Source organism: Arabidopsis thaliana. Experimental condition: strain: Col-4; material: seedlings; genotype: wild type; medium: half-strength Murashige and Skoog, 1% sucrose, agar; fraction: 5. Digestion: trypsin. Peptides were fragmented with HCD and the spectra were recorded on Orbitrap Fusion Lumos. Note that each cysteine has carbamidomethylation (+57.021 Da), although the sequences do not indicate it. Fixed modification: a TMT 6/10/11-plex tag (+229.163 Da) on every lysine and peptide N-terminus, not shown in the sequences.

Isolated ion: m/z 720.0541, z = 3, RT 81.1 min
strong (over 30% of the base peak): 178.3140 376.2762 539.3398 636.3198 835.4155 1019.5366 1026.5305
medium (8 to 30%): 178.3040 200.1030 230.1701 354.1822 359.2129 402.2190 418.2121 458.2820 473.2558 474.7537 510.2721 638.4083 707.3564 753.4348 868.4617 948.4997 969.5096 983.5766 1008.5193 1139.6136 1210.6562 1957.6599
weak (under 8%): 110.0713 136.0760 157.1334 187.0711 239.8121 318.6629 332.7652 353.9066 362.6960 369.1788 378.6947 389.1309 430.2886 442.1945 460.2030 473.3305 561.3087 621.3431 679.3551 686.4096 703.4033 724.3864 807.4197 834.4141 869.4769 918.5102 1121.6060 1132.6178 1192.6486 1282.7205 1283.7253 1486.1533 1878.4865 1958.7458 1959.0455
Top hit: GN(deam)AYAQIAIGTDDVYK, 98%
Mods: deamidation on N2
Cleavages seen: 14 of 15
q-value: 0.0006
Measured neutral mass: 2157.140 Da
Peak assignments:
136.0760	imm. Y
187.0711	internal N(deam)A
200.1030	internal AQ
230.1701	whole tag
376.2762	y1
389.1309	internal GTDD
402.2190	b2
473.2558	b3
539.3398	y2
561.3087	y8-H2O^2+
636.3198	b4
638.4083	y3
707.3564	b5
753.4348	y4
807.4197	a6
835.4155	b6
868.4617	y5
948.4997	b7
969.5096	y6
1008.5193	y7-H2O
1019.5366	b8
1026.5305	y7
1121.6060	y8-H2O
1132.6178	b9
1139.6136	y8
1192.6486	y9-H2O
1210.6562	y9